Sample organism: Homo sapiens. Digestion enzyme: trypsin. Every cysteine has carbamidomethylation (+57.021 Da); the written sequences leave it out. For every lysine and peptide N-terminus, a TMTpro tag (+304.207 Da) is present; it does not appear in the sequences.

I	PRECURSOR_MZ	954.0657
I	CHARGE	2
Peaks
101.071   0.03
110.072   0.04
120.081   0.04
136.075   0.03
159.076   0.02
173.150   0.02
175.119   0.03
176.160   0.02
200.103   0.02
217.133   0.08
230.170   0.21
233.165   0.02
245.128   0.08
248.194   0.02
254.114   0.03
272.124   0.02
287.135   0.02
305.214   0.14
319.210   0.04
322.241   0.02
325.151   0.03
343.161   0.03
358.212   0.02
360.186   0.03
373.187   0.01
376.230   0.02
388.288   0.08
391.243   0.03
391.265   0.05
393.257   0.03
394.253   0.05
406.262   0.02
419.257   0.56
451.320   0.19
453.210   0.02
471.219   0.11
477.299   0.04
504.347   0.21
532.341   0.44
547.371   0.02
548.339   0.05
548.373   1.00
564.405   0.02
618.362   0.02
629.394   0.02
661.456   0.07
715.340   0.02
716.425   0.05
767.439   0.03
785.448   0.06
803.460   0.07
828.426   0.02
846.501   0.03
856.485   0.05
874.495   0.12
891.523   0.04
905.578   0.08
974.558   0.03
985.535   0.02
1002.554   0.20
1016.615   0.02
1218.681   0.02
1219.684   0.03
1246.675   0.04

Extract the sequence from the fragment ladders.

Converting the precursor at m/z 954.0657 (2+) to neutral mass gives 1906.117 Da.

y ions in order from the C-terminus, measured from water plus a proton (19.018):
y1 451.320: +432.302 = K(+304.21)
y2 548.373: +97.053 = P
y3 661.456: +113.083 = L/I
y5 905.578: +244.122 = a gap that could be F + P, or L/I + M
MH+ exceeds the last y ion by 1001.55, corresponding to a gap that this step does not resolve

The b-ion series, read from the N-terminus, with a start of 1.007 (one proton):
b1 419.257: +418.250 = N with the terminal +304.21
b2 532.341: +113.084 = L/I
b3 629.394: +97.053 = P
b4 716.425: +87.031 = S
b5 803.460: +87.035 = S
b6 874.495: +71.035 = A
b7 1002.554: +128.059 = Q
b9 1246.675: +244.121 = a gap that could be F + P, or L/I + M
How far from the last b ion to MH+ minus water? 642.44 = a gap that this step does not resolve

Sequence with mass gaps: NLPSSAQ[244.121 Da]LPK. I and L are not distinguished.

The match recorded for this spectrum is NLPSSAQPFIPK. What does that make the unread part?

244.121 Da is PF, whose residues add up to 244.121.
Whole peptide: calculated 1906.117 Da, measured 1906.117.

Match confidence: 99%
Labelled peaks:
101.071 immonium Q
120.081 immonium F
159.076 int(SA)
200.103 int(AQ)
217.133 int(PF-CO)
245.128 int(PF)
254.114 int(PSS-H2O)
272.124 int(PSS)
287.135 int(SAQ)
305.214 tag ion
343.161 int(PSSA)
358.212 int(PFI)
373.187 int(QPF)
391.265 a1
419.257 b1
451.320 y1
471.219 int(PSSAQ)
504.347 a2
532.341 b2
548.373 y2
629.394 b3
661.456 y3
716.425 b4
785.448 b5-H2O
803.460 b5
846.501 a6
856.485 b6-H2O
874.495 b6
905.578 y5
974.558 a7
985.535 b7-NH3
1002.554 b7
1016.615 y6-NH3
1218.681 a9
1246.675 b9